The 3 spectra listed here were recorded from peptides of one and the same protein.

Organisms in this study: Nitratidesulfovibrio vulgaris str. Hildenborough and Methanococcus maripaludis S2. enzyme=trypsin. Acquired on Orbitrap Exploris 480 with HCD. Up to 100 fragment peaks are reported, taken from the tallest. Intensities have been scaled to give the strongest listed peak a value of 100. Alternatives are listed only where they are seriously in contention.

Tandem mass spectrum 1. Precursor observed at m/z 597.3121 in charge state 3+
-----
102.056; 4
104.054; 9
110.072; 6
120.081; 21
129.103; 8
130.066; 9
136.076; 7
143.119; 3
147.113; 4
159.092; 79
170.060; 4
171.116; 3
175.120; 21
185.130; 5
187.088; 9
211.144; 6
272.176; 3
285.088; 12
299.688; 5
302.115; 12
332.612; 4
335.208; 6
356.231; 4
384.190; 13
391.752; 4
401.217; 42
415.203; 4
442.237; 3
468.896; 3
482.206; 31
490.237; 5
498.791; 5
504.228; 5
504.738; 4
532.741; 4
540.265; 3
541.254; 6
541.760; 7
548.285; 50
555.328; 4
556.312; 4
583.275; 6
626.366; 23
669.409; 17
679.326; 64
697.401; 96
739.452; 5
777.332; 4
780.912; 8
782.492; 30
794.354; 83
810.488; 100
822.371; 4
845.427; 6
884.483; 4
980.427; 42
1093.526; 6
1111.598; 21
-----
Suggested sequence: GIRDLAALWDMFPER (99%)
Peak identities: 102.056 immonium E | 104.054 immonium M | 120.081 immonium F | 143.119 a2 | 159.092 immonium W | 171.116 b2 | 175.120 y1 | 185.130 int(LA) | 302.115 int(WD) | 384.190 y3-NH3 | 401.217 y3 | 415.203 int(LWD) | 442.237 b4 | 482.206 y7-NH3 2+ | 498.791 b9 2+ | 548.285 y4 | 555.328 b5 | 626.366 b6 | 669.409 a7 | 679.326 y5 | 697.401 b7 | 777.332 y6-NH3 | 782.492 a8 | 794.354 y6 | 810.488 b8 | 980.427 y7 | 1093.526 y8 | 1111.598 b10

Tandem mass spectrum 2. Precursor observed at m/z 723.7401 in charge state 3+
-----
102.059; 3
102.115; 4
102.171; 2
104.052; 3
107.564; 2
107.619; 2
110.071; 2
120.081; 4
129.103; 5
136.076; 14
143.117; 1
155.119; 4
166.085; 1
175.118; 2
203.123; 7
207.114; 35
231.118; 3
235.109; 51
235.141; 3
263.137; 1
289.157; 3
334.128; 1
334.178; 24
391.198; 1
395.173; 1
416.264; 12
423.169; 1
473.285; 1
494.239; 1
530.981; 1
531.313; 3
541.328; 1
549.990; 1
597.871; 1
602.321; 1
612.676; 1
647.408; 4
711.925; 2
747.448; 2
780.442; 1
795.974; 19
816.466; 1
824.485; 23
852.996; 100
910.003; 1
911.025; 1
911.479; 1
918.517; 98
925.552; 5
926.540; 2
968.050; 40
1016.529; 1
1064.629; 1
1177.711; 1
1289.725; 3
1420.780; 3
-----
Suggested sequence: AYVMGGPAEVLRPLLADALGR (99%)
Peak identities: 104.052 immonium M | 136.076 immonium Y | 175.118 y1 | 203.123 int(VM-CO) | 207.114 a2 | 231.118 int(VM) | 235.109 b2 | 334.178 b3 | 416.264 y4 | 541.328 y10 2+ | 597.871 y11 2+ | 612.676 y18 3+ | 647.408 y12 2+ | 711.925 y13 2+ | 747.448 y14 2+ | 795.974 y15 2+ | 824.485 y16 2+ | 852.996 y17 2+ | 910.003 y18-NH3 2+ | 918.517 y18 2+ | 925.552 y9 | 968.050 y19 2+ | 1064.629 y10-NH3 | 1177.711 y11-NH3

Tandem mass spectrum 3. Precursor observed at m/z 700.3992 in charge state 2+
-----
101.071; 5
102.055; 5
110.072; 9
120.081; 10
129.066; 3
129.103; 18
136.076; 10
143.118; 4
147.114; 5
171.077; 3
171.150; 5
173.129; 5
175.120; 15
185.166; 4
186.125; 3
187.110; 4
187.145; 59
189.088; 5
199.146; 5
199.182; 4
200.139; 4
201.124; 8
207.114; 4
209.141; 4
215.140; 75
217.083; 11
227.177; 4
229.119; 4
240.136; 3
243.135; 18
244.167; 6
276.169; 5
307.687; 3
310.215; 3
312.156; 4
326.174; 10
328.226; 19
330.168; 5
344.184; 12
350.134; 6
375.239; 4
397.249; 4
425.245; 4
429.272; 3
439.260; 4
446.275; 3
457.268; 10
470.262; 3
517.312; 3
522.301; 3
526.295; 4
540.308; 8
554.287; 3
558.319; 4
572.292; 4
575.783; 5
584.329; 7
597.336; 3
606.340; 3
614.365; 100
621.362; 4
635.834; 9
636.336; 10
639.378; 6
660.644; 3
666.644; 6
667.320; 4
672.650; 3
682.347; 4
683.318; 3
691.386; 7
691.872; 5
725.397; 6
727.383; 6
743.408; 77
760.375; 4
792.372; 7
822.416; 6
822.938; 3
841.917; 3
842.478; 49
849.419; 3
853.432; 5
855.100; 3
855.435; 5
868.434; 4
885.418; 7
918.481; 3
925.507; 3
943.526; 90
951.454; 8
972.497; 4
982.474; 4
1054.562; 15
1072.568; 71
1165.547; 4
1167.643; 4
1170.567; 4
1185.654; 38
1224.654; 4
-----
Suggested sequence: TLLETVEPAAVTR (99%)
Peak identities: 102.055 immonium E | 173.129 int(TV-CO) | 175.120 y1 | 187.145 a2 | 199.182 int(LL-CO) | 201.124 int(TV) | 215.140 b2 | 227.177 int(LL) | 229.119 int(VE) | 240.136 int(PAA) | 243.135 int(LE) | 276.169 y2 | 307.687 y6 2+ | 310.215 b3-H2O | 312.156 int(ETV-H2O) | 326.174 int(VEP) | 328.226 b3 | 330.168 int(ETV) | 344.184 int(LET) | 375.239 y3 | 429.272 a4 | 439.260 b4-H2O | 446.275 y4 | 457.268 b4 | 517.312 y5 | 540.308 b5-H2O | 558.319 b5 | 584.329 y11-H2O 2+ | 597.336 y6-NH3 | 614.365 y6 | 639.378 b6-H2O | 691.386 prec-H2O 2+ | 725.397 y7-H2O | 743.408 y7 | 842.478 y8 | 925.507 y9-H2O | 943.526 y9 | 1054.562 y10-H2O | 1072.568 y10 | 1167.643 y11-H2O | 1185.654 y11

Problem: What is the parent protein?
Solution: Hydantoinase/oxoprolinase family protein (DVU_2240, Q729V7, Nitratidesulfovibrio vulgaris).

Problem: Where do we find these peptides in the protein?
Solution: TLLETVEPAAVTR (45-57), GIRDLAALWDMFPER (356-370), AYVMGGPAEVLRPLLADALGR (416-436).

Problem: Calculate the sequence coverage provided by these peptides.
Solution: The peptides include 49 of the 550 residues of the protein (9%).